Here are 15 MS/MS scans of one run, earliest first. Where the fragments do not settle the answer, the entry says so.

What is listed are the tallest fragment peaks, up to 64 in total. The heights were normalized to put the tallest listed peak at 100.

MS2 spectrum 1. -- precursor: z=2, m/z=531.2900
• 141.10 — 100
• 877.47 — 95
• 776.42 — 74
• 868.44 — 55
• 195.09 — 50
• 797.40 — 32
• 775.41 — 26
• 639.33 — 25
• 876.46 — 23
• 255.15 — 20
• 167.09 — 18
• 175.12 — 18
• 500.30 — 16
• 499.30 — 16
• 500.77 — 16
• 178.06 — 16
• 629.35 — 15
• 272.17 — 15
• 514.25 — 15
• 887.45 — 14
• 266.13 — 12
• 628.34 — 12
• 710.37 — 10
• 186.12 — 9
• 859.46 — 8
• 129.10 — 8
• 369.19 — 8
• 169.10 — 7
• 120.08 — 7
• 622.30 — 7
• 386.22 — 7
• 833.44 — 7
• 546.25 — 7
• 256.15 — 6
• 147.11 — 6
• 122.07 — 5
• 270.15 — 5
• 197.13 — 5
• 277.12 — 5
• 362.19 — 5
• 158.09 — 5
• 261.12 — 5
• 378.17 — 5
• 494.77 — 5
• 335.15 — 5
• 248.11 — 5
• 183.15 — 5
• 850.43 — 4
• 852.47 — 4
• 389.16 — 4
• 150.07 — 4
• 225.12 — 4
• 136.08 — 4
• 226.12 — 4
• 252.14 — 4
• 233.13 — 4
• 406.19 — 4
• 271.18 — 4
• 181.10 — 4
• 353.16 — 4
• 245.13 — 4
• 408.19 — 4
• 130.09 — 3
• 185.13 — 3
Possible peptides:
1) K[Carbamidomethyl]TFEINPR - 75%
2) [Carbamidomethyl]-KTFEINPR - 15%
Taxon: Mus musculus; Precursor neutral mass: 1060.565 Da
Assigned peaks under the best match: {"immonium F": 120.08, "y1-NH3": 158.09, "y1": 175.12, "y2-NH3": 255.15, "b2-NH3": 270.15, "y2": 272.17, "y3-NH3": 369.19, "y3": 386.22, "y4": 499.30, "y5": 628.34, "y6": 775.41, "y7": 876.46}

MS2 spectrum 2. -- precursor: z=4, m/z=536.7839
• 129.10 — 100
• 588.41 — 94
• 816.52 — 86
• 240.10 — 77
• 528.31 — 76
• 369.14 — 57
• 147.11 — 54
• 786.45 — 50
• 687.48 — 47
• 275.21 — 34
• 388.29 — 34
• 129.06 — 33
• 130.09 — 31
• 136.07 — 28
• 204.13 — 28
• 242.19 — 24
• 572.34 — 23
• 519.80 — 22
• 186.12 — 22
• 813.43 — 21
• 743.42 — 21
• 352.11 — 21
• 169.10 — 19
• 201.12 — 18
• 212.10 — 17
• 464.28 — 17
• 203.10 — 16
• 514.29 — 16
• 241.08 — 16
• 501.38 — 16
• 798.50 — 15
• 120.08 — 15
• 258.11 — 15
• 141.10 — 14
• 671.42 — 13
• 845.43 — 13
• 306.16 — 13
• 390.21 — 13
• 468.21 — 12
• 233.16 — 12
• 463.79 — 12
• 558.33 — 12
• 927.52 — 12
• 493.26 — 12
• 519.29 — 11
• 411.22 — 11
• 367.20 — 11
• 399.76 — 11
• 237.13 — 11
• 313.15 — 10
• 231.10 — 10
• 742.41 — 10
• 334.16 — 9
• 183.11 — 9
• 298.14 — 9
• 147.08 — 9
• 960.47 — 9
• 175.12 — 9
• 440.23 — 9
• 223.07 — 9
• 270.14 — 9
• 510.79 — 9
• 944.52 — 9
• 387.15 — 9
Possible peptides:
1) TEVHESYYK[Carbamidomethyl]HLKPLQSK - 15%
2) TEVHESYYKHLK[Carbamidomethyl]PLQSK - 15%
Precursor neutral mass: 2143.106 Da
Assigned peaks under the best match: {"y1-H2O": 129.10, "y1-NH3": 130.09, "immonium Y": 136.07, "y1": 147.11, "a2": 203.10, "b2": 231.10, "y5": 572.34}

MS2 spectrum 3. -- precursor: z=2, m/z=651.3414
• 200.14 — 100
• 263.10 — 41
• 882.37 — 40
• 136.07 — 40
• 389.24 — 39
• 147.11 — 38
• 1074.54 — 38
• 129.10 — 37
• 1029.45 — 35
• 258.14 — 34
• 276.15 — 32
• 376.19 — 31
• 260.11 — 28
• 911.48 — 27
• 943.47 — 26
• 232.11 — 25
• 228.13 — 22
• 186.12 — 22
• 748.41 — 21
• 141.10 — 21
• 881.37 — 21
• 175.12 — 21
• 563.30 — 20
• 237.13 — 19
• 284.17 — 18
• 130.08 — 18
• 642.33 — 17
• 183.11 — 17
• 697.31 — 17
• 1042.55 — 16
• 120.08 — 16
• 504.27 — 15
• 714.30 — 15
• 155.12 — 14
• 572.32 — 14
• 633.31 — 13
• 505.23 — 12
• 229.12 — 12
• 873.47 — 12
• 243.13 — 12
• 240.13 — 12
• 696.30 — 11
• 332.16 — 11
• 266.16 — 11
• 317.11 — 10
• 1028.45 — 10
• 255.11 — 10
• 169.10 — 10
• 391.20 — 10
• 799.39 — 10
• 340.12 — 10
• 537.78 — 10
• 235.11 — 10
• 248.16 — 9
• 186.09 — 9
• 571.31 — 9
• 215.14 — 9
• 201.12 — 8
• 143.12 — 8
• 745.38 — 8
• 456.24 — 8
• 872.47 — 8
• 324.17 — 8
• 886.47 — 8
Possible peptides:
1) NIYYK[Carbamidomethyl]SDLTK - 75%
Precursor neutral mass: 1300.668 Da
Assigned peaks: {"y1-H2O": 129.10, "y1-NH3": 130.08, "immonium Y": 136.07, "y1": 147.11, "a2": 200.14, "b2": 228.13, "y2": 248.16, "b3": 391.20, "y7^2+": 456.24, "y8^2+": 537.78, "y5": 563.30, "precursor-H2O^2+": 642.33, "y6": 748.41, "y7": 911.48, "y8": 1074.54}

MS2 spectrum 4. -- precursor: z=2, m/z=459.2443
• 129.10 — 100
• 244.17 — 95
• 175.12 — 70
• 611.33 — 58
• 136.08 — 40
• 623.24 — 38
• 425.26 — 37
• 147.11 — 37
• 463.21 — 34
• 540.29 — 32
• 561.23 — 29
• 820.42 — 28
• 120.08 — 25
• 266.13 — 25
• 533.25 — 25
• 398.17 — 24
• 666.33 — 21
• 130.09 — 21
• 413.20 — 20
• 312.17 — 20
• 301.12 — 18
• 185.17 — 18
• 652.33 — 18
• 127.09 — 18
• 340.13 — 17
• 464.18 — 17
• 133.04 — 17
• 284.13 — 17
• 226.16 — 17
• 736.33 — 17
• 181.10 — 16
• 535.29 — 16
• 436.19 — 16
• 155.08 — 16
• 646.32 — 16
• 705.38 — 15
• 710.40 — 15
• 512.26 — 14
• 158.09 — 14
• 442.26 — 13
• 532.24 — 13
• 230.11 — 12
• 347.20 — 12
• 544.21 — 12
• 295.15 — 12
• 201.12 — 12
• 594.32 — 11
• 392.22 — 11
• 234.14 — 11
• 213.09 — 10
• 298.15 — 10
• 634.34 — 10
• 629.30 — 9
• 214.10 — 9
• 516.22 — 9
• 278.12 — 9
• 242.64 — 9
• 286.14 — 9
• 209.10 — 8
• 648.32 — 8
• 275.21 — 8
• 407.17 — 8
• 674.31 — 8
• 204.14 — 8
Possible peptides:
1) PGENYLPK - 90%
Taxon: Mus musculus; Precursor neutral mass: 916.474 Da
Assigned peaks: {"a2": 127.09, "y1-H2O": 129.10, "y1-NH3": 130.09, "immonium Y": 136.08, "y1": 147.11, "b2": 155.08, "y2-H2O": 226.16, "y2": 244.17, "b3": 284.13, "b4": 398.17, "b5-NH3": 544.21, "b5": 561.23, "a6": 646.32, "b6": 674.31, "y7": 820.42}

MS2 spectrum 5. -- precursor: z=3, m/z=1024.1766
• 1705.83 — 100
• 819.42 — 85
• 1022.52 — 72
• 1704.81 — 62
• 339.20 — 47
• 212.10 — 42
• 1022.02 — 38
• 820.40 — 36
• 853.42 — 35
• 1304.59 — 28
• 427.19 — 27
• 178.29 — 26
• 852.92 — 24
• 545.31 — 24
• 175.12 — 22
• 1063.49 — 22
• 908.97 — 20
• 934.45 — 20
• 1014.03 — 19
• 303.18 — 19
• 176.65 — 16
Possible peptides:
1) VTPNNTAEAQPLQPTSDLKEDHHEIGAR via the M+2 peak - 85%
Taxon: Mus musculus; Precursor neutral mass: 3069.508 Da (M+2 peak)
Assigned peaks: {"y1": 175.12, "int PN": 212.10, "y3": 303.18, "int QPL": 339.20, "int TPNN": 427.19, "y5": 545.31, "y7": 819.42, "y15^2+": 852.92, "y15^2+ isotope": 853.42, "y8": 934.45, "y18^2+": 1022.02, "y18^2+ isotope": 1022.52, "y9": 1063.49}

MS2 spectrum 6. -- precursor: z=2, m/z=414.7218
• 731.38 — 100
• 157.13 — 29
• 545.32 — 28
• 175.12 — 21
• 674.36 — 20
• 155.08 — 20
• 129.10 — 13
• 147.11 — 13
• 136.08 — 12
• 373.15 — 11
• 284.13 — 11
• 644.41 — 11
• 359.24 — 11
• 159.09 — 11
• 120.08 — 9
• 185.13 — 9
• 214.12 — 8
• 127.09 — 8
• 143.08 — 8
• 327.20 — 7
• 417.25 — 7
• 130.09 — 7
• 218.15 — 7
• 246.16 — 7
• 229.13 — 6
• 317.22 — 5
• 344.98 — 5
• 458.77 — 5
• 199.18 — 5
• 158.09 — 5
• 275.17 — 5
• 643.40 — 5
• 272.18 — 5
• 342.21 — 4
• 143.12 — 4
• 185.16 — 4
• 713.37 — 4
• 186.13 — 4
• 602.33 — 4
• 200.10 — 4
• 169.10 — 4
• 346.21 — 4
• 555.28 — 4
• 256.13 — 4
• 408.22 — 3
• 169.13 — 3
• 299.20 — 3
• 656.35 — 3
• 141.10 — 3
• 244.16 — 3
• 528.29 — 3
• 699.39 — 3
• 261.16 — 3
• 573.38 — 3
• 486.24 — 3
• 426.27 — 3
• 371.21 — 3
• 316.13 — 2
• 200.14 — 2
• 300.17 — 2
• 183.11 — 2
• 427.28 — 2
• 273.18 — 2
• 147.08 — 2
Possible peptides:
1) PGEWLAR - 99%
Taxon: Mus musculus; Precursor neutral mass: 827.429 Da
Assigned peaks: {"a2": 127.09, "b2": 155.08, "int LA-CO": 157.13, "y1-NH3": 158.09, "immonium W": 159.09, "y1": 175.12, "int LA": 185.13, "y2-NH3": 229.13, "y2": 246.16, "a3": 256.13, "b3": 284.13, "int EW": 316.13, "y3-NH3": 342.21, "y3": 359.24, "int WLA": 371.21, "int GEW": 373.15, "int GEWL": 486.24, "y4-NH3": 528.29, "y4": 545.32, "y5-H2O": 656.35, "y5": 674.36, "y6-H2O": 713.37, "y6": 731.38}

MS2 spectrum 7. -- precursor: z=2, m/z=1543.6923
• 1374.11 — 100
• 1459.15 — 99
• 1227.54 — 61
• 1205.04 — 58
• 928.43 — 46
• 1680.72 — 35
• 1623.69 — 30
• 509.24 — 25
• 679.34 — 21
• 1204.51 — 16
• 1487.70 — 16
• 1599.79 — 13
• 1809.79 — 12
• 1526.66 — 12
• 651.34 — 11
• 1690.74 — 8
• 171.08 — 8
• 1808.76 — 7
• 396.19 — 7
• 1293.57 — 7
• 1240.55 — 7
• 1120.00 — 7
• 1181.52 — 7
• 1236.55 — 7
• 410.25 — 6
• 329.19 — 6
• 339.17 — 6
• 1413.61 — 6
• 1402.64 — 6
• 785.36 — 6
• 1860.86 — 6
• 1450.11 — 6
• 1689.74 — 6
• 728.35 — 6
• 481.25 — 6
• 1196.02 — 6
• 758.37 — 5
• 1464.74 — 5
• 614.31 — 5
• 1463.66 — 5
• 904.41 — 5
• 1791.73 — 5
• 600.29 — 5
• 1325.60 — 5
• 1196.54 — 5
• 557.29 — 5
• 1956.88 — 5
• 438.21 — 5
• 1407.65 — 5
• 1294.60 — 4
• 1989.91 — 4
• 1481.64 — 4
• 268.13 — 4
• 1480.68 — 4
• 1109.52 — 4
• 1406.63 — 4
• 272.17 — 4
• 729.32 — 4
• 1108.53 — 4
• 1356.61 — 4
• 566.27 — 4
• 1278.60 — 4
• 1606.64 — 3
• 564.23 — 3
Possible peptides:
1) GLP[Oxidation]GPP[Oxidation]GAP[Oxidation]GPQGFQGPP[Oxidation]GEP[Oxidation]GEP[Oxidation]GGSGPMGPR - 35%
Precursor neutral mass: 3085.370 Da
Assigned peaks: {"int P[Oxidation]GP": 268.13, "y2": 272.17, "y3": 329.19, "int P[Oxidation]GPQ": 396.19, "y5": 557.29, "y6": 614.31, "a8": 651.34, "b8": 679.34, "y8": 758.37, "y10": 928.43, "y25-NH3^2+": 1196.02, "y25^2+": 1204.51, "y13": 1227.54, "b14": 1278.60, "y14": 1356.61, "y15": 1413.61, "y31-NH3^2+": 1450.11, "b16": 1463.66, "y16": 1526.66, "y17": 1623.69, "y18": 1680.72, "y19-NH3": 1791.73, "y19": 1808.76}

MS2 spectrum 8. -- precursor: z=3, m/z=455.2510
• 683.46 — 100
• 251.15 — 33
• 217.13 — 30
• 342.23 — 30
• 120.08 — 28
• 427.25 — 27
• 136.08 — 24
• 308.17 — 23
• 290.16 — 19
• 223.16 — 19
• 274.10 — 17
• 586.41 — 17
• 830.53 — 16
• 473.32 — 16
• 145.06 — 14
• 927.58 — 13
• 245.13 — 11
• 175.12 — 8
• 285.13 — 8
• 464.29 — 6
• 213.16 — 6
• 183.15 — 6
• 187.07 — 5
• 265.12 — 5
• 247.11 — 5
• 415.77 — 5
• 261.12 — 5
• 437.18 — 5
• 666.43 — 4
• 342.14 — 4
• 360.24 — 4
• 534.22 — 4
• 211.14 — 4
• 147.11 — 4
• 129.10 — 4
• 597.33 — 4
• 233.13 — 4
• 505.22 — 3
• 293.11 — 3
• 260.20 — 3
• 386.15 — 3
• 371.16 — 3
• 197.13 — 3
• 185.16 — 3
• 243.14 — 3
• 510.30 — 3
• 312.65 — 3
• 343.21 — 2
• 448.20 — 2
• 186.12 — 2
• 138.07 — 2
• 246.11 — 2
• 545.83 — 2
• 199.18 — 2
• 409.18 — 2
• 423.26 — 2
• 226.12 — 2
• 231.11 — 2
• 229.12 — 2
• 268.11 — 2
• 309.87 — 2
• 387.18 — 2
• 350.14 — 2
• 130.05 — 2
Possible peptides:
1) SGEYPFPLIK[Carbamidomethyl]R - 90%
Taxon: Mus musculus; Precursor neutral mass: 1362.731 Da
Assigned peaks: {"immonium F": 120.08, "immonium Y": 136.08, "b2": 145.06, "y1": 175.12, "int PL-CO": 183.15, "int GE": 187.07, "int PL": 211.14, "int PF-CO": 217.13, "int YP-CO": 233.13, "int PF": 245.13, "a3": 246.11, "int YP": 261.12, "int EY-CO": 265.12, "b3": 274.10, "int EY": 293.11, "y5^2+": 342.23, "y2-NH3": 343.21, "int GEY": 350.14, "y2": 360.24, "y6^2+": 415.77, "y7^2+": 464.29, "y3": 473.32, "b5": 534.22, "y4": 586.41, "y5-NH3": 666.43, "y5": 683.46, "y6": 830.53, "y7": 927.58}

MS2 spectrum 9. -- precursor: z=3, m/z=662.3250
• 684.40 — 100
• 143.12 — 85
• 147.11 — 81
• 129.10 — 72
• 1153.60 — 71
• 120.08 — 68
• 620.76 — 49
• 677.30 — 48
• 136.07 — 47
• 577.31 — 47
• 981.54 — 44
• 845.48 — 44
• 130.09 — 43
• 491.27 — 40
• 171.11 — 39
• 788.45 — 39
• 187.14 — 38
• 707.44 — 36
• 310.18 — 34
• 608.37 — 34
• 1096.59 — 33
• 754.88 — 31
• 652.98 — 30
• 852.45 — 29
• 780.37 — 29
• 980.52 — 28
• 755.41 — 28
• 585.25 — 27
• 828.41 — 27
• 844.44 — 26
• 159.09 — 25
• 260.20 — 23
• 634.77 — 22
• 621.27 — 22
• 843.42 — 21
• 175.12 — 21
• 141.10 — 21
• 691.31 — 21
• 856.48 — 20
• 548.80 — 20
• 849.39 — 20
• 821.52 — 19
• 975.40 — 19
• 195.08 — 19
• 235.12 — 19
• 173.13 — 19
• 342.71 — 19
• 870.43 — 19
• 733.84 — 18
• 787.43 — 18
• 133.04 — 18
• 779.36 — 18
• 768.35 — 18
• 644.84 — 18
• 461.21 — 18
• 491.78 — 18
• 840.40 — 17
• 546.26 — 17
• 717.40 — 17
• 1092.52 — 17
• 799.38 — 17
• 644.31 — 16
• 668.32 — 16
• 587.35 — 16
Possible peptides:
1) M[Oxidation]S[Dehydrated]IFGHSMGGHGALIC[Carbamidomethyl]ALK - 85%
Taxon: Mus musculus; Precursor neutral mass: 1983.953 Da
Assigned peaks: {"immonium F": 120.08, "y1-H2O": 129.10, "y1-NH3": 130.09, "immonium C(cam)": 133.04, "y1": 147.11, "y2": 260.20, "y4": 491.27, "y9^2+": 491.78, "y11^2+": 548.80, "b13^2+": 634.77, "b14^2+": 691.31, "y15^2+": 754.88, "y16^2+": 828.41, "y8": 845.48, "y11": 1096.59}

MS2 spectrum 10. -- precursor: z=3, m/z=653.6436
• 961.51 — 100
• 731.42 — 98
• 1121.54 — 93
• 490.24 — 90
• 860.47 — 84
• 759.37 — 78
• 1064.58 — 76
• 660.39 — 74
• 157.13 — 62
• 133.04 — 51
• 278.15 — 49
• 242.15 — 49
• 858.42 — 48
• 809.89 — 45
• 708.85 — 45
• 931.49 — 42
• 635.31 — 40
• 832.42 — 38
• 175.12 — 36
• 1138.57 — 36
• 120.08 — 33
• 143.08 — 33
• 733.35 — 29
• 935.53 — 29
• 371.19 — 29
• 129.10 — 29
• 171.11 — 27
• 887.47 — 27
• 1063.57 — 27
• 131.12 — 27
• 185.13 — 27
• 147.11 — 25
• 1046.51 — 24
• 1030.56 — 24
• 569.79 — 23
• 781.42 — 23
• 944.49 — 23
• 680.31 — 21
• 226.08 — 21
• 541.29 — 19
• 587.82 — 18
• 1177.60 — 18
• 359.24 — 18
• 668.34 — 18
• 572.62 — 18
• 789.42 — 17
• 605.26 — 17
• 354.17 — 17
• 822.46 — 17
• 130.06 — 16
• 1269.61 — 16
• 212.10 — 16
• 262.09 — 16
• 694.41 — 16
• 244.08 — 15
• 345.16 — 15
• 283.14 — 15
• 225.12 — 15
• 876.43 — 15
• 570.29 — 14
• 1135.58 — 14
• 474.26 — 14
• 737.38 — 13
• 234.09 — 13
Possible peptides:
1) ENPTTFMGHYLH[Carbamidomethyl]EVAR - 75%
Precursor neutral mass: 1957.909 Da
Assigned peaks: {"immonium F": 120.08, "y1": 175.12, "b2-H2O": 226.08, "y4": 474.26, "y8^2+": 541.29, "y9^2+": 569.79, "y14^3+": 572.62, "y10^2+": 635.31, "y5": 668.34, "y11^2+": 708.85, "y12^2+": 759.37, "y6": 781.42, "y13^2+": 809.89, "y14^2+": 858.42, "y7": 944.49, "y9-NH3": 1121.54, "y9": 1138.57, "y10": 1269.61}

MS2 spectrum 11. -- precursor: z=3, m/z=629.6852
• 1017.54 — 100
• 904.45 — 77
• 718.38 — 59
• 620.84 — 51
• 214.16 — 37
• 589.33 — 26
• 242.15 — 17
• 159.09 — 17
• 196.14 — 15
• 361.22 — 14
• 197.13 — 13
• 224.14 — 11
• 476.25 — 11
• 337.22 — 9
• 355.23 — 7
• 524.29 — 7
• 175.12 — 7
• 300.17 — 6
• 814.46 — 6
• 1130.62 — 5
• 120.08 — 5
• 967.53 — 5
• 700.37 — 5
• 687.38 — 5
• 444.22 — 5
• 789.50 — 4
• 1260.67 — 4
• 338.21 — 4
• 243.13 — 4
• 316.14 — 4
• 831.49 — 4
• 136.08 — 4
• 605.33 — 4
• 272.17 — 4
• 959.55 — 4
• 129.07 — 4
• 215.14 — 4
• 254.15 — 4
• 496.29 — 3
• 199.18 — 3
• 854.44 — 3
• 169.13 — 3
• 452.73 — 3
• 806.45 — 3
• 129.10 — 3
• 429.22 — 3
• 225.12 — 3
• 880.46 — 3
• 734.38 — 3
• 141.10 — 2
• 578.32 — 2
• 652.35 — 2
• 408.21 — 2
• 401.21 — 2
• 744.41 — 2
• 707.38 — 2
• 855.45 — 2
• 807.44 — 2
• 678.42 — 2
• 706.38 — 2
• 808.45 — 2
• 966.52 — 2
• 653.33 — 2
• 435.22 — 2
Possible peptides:
1) GTIEILSDVQLIK[Carbamidomethyl]TGDK - 35%
Precursor neutral mass: 1886.034 Da
Assigned peaks: {"y1-H2O": 129.10, "b3-H2O": 254.15, "b4": 401.21, "y10-H2O^2+": 578.32, "y5": 605.33, "y12^2+": 687.38, "y14^2+": 808.45, "y7-NH3": 814.46, "y7": 831.49, "y8": 959.55, "y11": 1260.67}

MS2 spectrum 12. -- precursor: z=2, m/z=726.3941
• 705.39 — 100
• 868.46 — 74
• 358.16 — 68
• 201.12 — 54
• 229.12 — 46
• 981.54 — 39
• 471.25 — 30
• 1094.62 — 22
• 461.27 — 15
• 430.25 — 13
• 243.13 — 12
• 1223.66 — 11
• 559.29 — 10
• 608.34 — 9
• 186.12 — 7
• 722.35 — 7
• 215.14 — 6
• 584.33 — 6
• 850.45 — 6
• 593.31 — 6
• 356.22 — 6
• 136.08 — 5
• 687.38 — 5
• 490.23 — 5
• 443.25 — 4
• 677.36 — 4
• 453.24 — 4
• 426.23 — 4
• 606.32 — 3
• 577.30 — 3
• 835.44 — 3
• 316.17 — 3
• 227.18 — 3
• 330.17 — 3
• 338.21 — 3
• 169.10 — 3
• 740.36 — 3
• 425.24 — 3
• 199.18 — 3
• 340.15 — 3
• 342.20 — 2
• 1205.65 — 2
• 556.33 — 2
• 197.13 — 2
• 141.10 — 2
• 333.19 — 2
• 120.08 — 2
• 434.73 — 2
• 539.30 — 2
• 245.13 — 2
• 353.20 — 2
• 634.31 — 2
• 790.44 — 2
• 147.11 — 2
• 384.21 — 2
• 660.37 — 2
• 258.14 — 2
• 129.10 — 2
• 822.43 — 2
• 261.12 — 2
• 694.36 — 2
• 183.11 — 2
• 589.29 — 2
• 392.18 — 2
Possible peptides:
1) DLELLYPFK[Carbamidomethyl]EK - 75%
Precursor neutral mass: 1450.774 Da
Assigned peaks: {"immonium F": 120.08, "y1-H2O": 129.10, "immonium Y": 136.08, "y1": 147.11, "int LL-CO": 199.18, "a2": 201.12, "int LE-CO": 215.14, "int LL": 227.18, "b2": 229.12, "int LE": 243.13, "int PF": 245.13, "y2-H2O": 258.14, "int YP": 261.12, "a3": 330.17, "int LEL-H2O": 338.21, "b3-H2O": 340.15, "y5^2+": 353.20, "int LEL": 356.22, "b3": 358.16, "int PFK[Carbamidomethyl]": 430.25, "y6^2+": 434.73, "a4": 443.25, "b4-H2O": 453.24, "y3": 461.27, "b4": 471.25, "y8-NH3^2+": 539.30, "a5": 556.33, "int PFK[Carbamidomethyl]E": 559.29, "b5": 584.33, "int YPFK[Carbamidomethyl]": 593.31, "y4": 608.34, "y10-NH3^2+": 660.37, "y5-H2O": 687.38, "y5": 705.39, "y6-H2O": 850.45, "y6": 868.46, "y7": 981.54, "y8": 1094.62, "y9-H2O": 1205.65, "y9": 1223.66}

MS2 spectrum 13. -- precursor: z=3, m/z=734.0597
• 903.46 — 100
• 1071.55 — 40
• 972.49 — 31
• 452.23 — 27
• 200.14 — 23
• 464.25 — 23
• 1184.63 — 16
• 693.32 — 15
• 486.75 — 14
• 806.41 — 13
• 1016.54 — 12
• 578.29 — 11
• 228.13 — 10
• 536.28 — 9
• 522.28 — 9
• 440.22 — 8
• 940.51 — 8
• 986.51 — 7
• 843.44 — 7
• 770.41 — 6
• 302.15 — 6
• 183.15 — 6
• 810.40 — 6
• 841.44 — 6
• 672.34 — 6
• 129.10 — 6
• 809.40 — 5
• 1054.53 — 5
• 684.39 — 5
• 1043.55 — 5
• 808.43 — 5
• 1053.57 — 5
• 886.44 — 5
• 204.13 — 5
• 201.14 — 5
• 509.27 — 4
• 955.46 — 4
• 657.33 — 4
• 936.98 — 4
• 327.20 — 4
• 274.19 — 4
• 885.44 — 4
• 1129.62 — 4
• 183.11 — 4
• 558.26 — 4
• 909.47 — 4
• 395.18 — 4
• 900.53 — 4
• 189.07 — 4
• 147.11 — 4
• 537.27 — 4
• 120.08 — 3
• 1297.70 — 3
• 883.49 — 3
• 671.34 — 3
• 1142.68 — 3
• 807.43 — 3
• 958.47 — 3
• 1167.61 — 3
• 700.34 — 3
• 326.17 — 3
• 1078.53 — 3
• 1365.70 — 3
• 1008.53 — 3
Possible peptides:
1) MGLINK[Carbamidomethyl]EEVLLPLDNPYGK - 70%
Precursor neutral mass: 2199.157 Da
Assigned peaks: {"y1-H2O": 129.10, "y1": 147.11, "b2": 189.07, "int IN-CO": 200.14, "int IN-CO isotope": 201.14, "y2": 204.13, "int IN": 228.13, "b3": 302.15, "int PLD": 326.17, "int PLDN": 440.22, "y8^2+": 452.23, "y4": 464.25, "b8^2+": 486.75, "b9^2+": 536.28, "int PLDNP": 537.27, "int NK[Carbamidomethyl]EE": 558.26, "y5": 578.29, "y6": 693.32, "int PLDNPY": 700.34, "y7": 806.41, "b7": 843.44, "y8-H2O": 885.44, "y8-NH3": 886.44, "y8": 903.46, "b8-NH3": 955.46, "b8": 972.49, "y9": 1016.54, "a9": 1043.55, "b9-NH3": 1054.53, "b9": 1071.55, "y10": 1129.62, "b10-NH3": 1167.61, "b10": 1184.63}

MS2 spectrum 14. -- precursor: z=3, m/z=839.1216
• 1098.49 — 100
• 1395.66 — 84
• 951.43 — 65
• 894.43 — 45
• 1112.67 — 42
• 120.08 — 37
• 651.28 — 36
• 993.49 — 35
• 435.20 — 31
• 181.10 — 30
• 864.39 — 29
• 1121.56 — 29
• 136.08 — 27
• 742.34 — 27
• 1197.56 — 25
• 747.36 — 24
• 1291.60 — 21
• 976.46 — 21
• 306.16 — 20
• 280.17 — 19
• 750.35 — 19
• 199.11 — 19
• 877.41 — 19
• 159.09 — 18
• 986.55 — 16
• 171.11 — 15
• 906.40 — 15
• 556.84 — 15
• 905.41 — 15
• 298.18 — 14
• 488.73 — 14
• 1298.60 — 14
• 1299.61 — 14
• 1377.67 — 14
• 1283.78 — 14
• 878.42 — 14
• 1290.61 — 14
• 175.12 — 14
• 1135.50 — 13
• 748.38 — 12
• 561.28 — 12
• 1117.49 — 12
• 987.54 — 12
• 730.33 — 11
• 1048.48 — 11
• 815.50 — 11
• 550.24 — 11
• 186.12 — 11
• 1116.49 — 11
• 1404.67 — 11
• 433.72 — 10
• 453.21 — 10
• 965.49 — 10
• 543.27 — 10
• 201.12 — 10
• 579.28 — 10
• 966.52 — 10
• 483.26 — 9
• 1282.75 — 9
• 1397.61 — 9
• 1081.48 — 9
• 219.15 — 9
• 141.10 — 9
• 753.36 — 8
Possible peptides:
1) HVGGPMYYAASVGLPTVLEK[Carbamidomethyl]LQK - 35%
Precursor neutral mass: 2514.343 Da
Assigned peaks: {"immonium Y": 136.08, "y3-NH3^2+": 186.12, "b8^2+": 453.21, "b9^2+": 488.73, "y9^2+": 556.84, "b6": 579.28, "b7": 742.34, "y6": 815.50, "b8": 905.41, "b8 isotope": 906.40, "y9": 1112.67, "b11-H2O": 1116.49, "b11-H2O isotope": 1117.49, "b13": 1290.61, "b13 isotope": 1291.60}

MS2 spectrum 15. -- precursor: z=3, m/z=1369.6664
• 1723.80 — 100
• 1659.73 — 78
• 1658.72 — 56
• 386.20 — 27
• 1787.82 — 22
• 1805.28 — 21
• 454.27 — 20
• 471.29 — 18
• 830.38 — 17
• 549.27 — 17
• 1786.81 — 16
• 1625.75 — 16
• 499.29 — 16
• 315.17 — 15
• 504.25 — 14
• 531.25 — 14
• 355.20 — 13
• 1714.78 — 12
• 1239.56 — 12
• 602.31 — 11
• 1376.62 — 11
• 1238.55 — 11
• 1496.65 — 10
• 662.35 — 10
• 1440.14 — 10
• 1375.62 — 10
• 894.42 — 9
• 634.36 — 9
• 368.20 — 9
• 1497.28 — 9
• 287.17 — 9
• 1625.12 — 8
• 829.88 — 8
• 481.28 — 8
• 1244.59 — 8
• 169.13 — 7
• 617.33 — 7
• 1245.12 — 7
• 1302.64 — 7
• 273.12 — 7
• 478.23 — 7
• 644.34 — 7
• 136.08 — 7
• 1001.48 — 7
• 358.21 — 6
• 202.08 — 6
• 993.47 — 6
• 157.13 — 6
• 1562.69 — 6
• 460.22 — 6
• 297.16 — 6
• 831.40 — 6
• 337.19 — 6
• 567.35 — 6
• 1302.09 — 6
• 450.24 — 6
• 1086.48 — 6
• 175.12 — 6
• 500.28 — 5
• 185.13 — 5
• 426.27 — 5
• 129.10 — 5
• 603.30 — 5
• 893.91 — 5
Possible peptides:
1) ALSGGLYPVSAVLC[Carbamidomethyl]DDEIMLTIKPGEHGSTYGGNPLGC[Carbamidomethyl]R via the M+2 peak - 90%
Taxon: Mus musculus; Precursor neutral mass: 4105.977 Da (M+2 peak)
Assigned peaks: {"immonium Y": 136.08, "a2": 157.13, "y1": 175.12, "b2": 185.13, "int SGG": 202.08, "int LSGG": 315.17, "a5": 358.21, "b5-H2O": 368.20, "b5": 386.20, "int PVSAV": 454.27, "a6": 471.29, "b6-H2O": 481.28, "b6": 499.29, "int PVSAVL": 567.35, "y5": 602.31, "a7": 634.36, "b7-H2O": 644.34, "b7": 662.35, "y16^2+": 829.88, "y8": 830.38, "y17^2+": 893.91, "y17^2+ isotope": 894.42, "y9": 993.47, "y12": 1238.55, "y12 isotope": 1239.56, "y13": 1375.62, "y13 isotope": 1376.62, "y16": 1658.72, "y16 isotope": 1659.73, "y17": 1786.81, "y17 isotope": 1787.82}

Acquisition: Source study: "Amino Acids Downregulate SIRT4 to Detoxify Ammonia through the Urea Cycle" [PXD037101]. The sample material stems from Mus musculus. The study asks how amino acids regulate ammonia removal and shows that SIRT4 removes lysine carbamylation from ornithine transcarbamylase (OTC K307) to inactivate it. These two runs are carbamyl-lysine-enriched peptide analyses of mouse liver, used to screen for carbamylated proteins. The protein sample was treated with trypsin for digestion. How were the spectra acquired? On Orbitrap Fusion Lumos, using HCD.